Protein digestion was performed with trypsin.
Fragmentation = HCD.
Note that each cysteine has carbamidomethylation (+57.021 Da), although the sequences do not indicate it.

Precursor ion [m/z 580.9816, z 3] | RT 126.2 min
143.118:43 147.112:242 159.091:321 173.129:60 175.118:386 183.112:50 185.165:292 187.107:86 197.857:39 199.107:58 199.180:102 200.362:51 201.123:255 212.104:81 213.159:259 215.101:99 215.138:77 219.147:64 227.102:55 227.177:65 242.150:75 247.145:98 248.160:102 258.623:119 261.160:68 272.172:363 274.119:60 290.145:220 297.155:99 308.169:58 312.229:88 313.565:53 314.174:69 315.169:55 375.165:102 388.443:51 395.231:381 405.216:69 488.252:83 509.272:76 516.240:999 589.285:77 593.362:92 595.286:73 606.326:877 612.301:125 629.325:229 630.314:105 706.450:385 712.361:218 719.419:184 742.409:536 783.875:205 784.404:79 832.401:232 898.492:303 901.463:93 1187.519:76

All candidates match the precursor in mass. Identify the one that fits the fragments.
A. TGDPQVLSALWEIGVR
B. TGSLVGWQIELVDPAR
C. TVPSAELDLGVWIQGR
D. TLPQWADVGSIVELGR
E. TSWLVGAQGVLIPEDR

E (TSWLVGAQGVLIPEDR).

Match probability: 99%
What each peak is:
- imm W, 159.091
- y1, 175.118
- y4 2+, 258.623
- y2, 290.145
- y5 2+, 315.169
- b3, 375.165
- b4, 488.252
- y4, 516.240
- y5-NH3, 612.301
- y5, 629.325
- y6, 742.409
- y8, 898.492